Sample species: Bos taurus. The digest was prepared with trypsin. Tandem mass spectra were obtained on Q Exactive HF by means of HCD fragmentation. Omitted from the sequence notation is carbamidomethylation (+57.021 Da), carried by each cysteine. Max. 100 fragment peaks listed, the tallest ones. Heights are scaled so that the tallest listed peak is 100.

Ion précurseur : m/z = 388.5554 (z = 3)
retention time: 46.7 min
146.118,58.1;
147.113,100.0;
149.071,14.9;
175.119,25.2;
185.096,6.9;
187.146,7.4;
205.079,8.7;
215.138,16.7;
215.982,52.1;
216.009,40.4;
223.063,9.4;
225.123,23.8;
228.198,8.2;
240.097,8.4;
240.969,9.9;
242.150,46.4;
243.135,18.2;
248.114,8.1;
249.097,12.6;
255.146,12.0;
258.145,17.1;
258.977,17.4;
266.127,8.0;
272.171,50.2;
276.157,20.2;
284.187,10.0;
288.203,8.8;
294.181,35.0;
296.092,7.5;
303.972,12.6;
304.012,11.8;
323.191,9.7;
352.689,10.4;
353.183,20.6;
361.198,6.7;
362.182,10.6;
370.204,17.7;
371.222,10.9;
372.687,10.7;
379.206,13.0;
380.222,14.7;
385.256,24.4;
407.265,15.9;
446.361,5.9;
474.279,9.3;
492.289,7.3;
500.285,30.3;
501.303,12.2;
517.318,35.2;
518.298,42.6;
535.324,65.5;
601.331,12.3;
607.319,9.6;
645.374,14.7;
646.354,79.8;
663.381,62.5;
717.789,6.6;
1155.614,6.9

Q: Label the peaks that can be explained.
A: 646.35 b_6-H2O | 272.17 y_2 | 518.30 y_9²⁺ | 500.29 y_4 | 175.12 y_1 | 385.26 y_3 | 379.21 b_3 | 249.10 b_2-NH3 | 601.33 y_5 | 255.15 y_2-NH3 | 362.18 b_3-NH3 | 474.28 b_4-H2O | 248.11 b_2-H2O | 266.13 b_2 | 492.29 b_4 | 361.20 b_3-H2O

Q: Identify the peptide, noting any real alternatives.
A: QHLLATDIPR (confidence 0.99)

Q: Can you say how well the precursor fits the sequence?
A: The theoretical m/z is 388.5559, which gives an error of -1.3 ppm.